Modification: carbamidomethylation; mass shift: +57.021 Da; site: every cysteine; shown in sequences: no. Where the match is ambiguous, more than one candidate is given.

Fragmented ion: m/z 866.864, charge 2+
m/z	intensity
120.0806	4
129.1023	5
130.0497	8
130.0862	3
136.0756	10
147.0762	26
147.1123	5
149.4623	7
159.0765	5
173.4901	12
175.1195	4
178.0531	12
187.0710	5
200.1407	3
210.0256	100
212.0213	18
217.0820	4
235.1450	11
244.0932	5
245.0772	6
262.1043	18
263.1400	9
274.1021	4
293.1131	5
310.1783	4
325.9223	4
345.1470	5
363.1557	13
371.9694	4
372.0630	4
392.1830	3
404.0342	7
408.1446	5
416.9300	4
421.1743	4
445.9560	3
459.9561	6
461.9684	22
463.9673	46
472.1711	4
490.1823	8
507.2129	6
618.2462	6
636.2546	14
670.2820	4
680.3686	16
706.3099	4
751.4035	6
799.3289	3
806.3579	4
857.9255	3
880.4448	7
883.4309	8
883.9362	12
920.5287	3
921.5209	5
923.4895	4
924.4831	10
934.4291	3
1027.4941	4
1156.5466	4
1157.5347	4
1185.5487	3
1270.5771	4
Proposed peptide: YVEDYEQGLSGETDQ
Confidence: 99%
Molecular formula: C73H105N17O32
Intensity explained: 29%
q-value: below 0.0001
Protein's organism: Mus musculus
Precursor neutral mass: 1731.713 Da
Peak labels:
130.0497 → y1-NH3
136.0756 → immonium Y
147.0762 → y1
235.1450 → a2
244.0932 → y2-H2O
245.0772 → y2-NH3
262.1043 → y2
263.1400 → b2
345.1470 → y3-H2O
363.1557 → y3
392.1830 → b3
408.1446 → EDY internal
421.1743 → YEQ internal
507.2129 → b4
618.2462 → y6-H2O
636.2546 → y6
670.2820 → b5
799.3289 → b6
806.3579 → y8
934.4291 → y9

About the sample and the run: Sample origin: Mus musculus. Digestion: trypsin. The fragmentation method was HCD, and the measurements were made on Orbitrap Fusion Lumos.